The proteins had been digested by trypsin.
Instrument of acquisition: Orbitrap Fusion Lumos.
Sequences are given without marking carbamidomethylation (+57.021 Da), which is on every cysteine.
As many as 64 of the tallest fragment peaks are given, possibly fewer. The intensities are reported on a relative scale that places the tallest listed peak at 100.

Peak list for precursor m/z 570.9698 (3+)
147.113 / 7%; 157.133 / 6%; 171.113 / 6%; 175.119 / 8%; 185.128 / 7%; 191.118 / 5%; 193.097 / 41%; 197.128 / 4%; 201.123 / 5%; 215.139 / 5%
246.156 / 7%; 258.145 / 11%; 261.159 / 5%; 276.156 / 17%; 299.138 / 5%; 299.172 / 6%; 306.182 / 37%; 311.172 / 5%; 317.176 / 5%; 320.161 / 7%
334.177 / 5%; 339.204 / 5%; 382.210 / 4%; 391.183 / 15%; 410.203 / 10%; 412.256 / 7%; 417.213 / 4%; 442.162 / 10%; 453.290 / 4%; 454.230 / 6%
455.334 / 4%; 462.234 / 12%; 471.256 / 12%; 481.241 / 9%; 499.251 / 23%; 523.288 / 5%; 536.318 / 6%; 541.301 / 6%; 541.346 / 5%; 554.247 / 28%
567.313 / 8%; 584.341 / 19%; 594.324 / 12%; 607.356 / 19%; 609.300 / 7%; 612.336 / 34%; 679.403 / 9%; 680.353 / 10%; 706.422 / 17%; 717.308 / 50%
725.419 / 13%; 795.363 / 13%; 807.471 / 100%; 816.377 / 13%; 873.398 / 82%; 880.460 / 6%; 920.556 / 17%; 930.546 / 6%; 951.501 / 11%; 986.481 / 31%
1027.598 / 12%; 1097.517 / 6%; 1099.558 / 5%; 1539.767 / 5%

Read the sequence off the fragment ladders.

The 3+ precursor ion, m/z 570.9698, has neutral mass 1709.888 Da.

Start at 19.018 (water plus a proton) and follow the y series from the C-terminus:
y1 147.113: +128.095 = K
y2 276.156: +129.043 = E
y3 391.183: +115.027 = D
y4 554.247: +163.064 = Y
y5 717.308: +163.061 = Y
y6 816.377: +99.069 = V
y7 873.398: +57.021 = G
y8 986.481: +113.083 = L/I
y9 1099.558: +113.077 = L/I
From the end of the y ladder to the whole peptide (MH+): 611.34 = a gap of unknown composition

b ladder (N-terminus first), start = proton (1.007):
b2 185.128: +184.121 = a mass that would fit A + L/I
b? 499.251: +314.123 = a mass that would fit Q + W
b? 612.336: +113.085 = L/I
b? 725.419: +113.083 = L/I

These singly charged ions give only part of the sequence: <184.121><314.123>LLLGVYYDEK. Leu and Ile weigh the same, so both are written L.

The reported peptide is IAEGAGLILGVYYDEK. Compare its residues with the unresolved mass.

- IA: calculated 184.121, observed 184.121
- EGAG: calculated 314.123, observed 314.123
The peptide's calculated mass is 1709.888 Da.

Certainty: 99%
Fragment ions:
147.113,y1
157.133,a2
171.113,GL internal
185.128,b2
258.145,y2-H2O
276.156,y2
299.172,GAGL internal
320.161,GVY internal
391.183,y3
442.162,YYD internal
471.256,a6
481.241,b6-H2O
499.251,b6
554.247,y4
584.341,a7
594.324,b7-H2O
612.336,b7
717.308,y5
725.419,b8
816.377,y6
873.398,y7
986.481,y8
1099.558,y9